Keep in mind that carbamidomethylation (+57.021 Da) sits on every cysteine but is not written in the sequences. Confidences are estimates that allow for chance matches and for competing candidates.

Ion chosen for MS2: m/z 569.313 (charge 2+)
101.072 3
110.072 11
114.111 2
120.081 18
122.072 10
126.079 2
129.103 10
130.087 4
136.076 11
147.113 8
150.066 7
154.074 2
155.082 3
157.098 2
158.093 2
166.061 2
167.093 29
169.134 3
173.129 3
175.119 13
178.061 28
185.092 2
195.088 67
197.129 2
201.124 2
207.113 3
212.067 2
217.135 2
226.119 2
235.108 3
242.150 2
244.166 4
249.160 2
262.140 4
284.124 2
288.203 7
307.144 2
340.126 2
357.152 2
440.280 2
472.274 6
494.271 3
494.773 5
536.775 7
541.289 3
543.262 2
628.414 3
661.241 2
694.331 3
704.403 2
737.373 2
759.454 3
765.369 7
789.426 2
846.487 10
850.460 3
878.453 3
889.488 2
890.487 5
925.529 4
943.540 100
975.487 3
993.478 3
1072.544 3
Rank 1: GHPSMNLLLR
ID confidence: 0.99
Modified residues: none
Bond coverage: 6 of 9
Precursor neutral mass: 1136.611 Da
Interpreted peaks: 110.072 (immonium H) | 157.098 (internal-PS-CO) | 158.093 (y1-NH3) | 167.093 (a2) | 175.119 (y1) | 185.092 (internal-PS) | 195.088 (b2) | 288.203 (y2) | 472.274 (y8^2+) | 543.262 (internal-PSMNL) | 628.414 (y5) | 759.454 (y6) | 846.487 (y7) | 925.529 (y8-H2O) | 943.540 (y8)

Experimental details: The material is from Homo sapiens. Sample conditions: material: kidney tissue; method: LC-MS/MS, Q Exactive HF. Fragmented by HCD.